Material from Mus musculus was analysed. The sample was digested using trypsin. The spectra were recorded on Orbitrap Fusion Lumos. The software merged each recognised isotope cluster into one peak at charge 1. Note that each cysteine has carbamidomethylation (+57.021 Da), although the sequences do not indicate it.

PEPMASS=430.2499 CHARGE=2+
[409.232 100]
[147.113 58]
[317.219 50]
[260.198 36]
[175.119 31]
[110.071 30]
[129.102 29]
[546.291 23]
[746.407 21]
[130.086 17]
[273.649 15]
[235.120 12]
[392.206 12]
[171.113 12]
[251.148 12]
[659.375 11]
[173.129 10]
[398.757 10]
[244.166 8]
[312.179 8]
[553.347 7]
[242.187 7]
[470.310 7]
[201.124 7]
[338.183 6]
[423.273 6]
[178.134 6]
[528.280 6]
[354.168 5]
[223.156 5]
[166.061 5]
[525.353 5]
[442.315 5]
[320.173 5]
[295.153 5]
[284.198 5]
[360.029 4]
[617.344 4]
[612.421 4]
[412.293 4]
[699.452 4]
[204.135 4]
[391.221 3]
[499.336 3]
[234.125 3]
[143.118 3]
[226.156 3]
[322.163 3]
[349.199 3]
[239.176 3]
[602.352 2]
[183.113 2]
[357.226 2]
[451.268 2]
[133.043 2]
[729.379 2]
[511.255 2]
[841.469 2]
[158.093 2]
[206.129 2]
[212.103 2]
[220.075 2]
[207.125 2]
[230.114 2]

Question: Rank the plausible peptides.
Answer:
#1 LSLHPHR | firm, 99%

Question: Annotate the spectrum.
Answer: y1 (175.119); y2 (312.179); y3 (409.232); y4 (546.291); y4++ (273.649); y5 (659.375); y6 (746.407); b2 (201.124); b4 (451.268); y1-NH3 (158.093); y2-NH3 (295.153); y3-H2O (391.221); y3-NH3 (392.206); y4-H2O (528.280); y6-NH3 (729.379); b2-H2O (183.113); a2 (173.129); a4 (423.273); int HP-CO (207.125); int HP (235.120); int SLH-H2O (320.173); int SLH (338.183); H immonium (110.071)